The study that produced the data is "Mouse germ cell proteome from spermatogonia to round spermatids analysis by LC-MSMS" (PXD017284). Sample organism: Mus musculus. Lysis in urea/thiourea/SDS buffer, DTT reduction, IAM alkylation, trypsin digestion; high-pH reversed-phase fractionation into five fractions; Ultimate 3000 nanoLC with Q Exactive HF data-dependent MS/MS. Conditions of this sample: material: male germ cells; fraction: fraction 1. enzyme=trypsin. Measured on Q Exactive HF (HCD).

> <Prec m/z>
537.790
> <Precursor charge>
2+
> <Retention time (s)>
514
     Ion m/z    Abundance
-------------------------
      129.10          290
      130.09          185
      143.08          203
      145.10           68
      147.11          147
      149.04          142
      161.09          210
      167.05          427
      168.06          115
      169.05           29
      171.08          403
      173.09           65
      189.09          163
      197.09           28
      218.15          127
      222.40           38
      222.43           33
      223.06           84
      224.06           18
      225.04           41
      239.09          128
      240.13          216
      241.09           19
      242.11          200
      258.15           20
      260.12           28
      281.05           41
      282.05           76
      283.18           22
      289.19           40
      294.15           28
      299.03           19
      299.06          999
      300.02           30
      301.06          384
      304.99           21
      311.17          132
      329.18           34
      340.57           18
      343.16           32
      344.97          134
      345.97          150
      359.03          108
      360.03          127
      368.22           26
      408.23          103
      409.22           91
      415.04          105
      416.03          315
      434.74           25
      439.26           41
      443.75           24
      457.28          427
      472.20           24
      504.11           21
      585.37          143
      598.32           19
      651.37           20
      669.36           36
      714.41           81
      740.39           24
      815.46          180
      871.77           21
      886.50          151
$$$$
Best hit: STATEKPAAAK
P(correct): 99%
Monoisotopic mass: 1073.5717 Da
Intensity explained: 43%
Termini: one end was not made by the enzyme
Stretches of unproven order: S1-T2, P7-A8
Fragment annotation: 129.10 y1-H2O, 130.09 y1-NH3, 147.11 y1, 161.09 a2, 171.08 b2-H2O, 189.09 b2, 218.15 y2, 240.13 internal-PAA, 242.11 b3-H2O, 260.12 b3, 289.19 y3, 311.17 internal-PAAA, 343.16 b4-H2O, 408.23 y8++, 434.74 y9-H2O++, 443.75 y9++, 457.28 y5, 472.20 b5-H2O, 585.37 y6, 714.41 y7, 815.46 y8, 886.50 y9